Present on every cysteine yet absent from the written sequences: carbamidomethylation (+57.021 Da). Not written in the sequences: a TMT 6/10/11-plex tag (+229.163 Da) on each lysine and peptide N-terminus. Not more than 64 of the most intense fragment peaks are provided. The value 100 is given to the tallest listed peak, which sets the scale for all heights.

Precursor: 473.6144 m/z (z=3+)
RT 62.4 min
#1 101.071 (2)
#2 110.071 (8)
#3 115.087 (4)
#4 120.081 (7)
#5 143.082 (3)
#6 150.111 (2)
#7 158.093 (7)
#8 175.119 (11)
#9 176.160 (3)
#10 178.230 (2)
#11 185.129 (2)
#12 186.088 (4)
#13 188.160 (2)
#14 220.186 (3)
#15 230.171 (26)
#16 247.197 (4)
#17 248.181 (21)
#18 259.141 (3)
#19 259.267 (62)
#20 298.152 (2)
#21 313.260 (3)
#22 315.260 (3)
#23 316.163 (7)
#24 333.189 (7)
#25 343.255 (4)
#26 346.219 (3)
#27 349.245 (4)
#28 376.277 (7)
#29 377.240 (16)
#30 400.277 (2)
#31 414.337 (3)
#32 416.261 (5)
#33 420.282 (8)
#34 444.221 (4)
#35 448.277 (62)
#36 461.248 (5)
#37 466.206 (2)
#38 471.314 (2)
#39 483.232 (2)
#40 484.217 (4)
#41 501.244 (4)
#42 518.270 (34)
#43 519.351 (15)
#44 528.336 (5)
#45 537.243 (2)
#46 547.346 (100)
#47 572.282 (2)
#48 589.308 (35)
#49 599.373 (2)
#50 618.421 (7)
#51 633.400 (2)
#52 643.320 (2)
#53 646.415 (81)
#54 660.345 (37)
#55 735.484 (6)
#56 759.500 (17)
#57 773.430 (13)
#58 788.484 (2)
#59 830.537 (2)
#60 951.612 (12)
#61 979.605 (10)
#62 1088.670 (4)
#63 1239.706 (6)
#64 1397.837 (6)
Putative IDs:
- FAVVLAAGQGTR [very high]
Formula: C61[13C]4H108N17[15N]O17; Monoisotopic mass: 1417.8244 Da; Precursor mass error: -2.2 ppm; Organism: Bacillus subtilis
Interpreted peaks:
175.12	y1
333.19	y3
461.25	y4
518.27	y5
589.31	y6
660.35	y7
773.43	y8
377.24	b1
448.28	b2
547.35	b3
646.42	b4
759.50	b5
830.54	b6
158.09	y1-NH3
259.14	y2-NH3
316.16	y3-NH3
444.22	y4-NH3
501.24	y5-NH3
572.28	y6-NH3
643.32	y7-NH3
349.25	a1
420.28	a2
519.35	a3
618.42	a4
115.09	int AA-CO
143.08	int AA
185.13	int LA
186.09	int GQ
101.07	immonium Q
120.08	immonium F
230.17	cleaved tag

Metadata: The sample comes from Bacillus subtilis PY79. Recorded for this sample: strain: PY79; material: mature spores; extract: high pH reversed-phase peptide fraction; fraction: 8. The proteins had been digested by trypsin. The peptides were measured on Orbitrap Fusion.